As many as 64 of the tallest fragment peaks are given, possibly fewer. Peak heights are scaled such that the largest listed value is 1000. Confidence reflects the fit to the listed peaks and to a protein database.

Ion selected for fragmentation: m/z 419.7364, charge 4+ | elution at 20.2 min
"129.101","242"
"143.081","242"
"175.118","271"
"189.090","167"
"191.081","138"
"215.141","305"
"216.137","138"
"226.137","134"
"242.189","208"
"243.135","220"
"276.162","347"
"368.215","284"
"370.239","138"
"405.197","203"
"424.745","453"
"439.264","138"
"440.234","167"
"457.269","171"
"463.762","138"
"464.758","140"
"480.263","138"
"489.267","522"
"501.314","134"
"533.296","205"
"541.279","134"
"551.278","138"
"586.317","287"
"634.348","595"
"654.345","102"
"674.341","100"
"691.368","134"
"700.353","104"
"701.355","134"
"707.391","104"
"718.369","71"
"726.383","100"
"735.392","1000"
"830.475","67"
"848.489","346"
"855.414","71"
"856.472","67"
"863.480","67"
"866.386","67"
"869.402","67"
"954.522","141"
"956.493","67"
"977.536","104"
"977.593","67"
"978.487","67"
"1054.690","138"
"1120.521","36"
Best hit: KLQSEIEITTKETR
Reliability: high
Formula: C71H126N20O26 | Explained intensity: 53% | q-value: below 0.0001 | Measured neutral mass: 1674.916 Da
Annotation:
175.118 y1
242.189 b2
276.162 y2
370.239 b3
424.745 y7++
439.264 b4-H2O
457.269 b4
480.263 y8-H2O++
489.267 y8++
533.296 y4
586.317 b5
634.348 y5
718.369 y6-NH3
735.392 y6
830.475 y7-H2O
848.489 y7
977.536 y8

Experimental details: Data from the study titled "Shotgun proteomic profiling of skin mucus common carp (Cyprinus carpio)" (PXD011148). The sample was prepared from Cyprinus carpio. Sample conditions: material: skin mucus; treatment: Ichthyophthirius multifiliis exposure by cohabitation; time: 1 day post-exposure; group: exposed 1 day. Proteolytic enzyme: trypsin. Data acquired on TripleTOF 5600.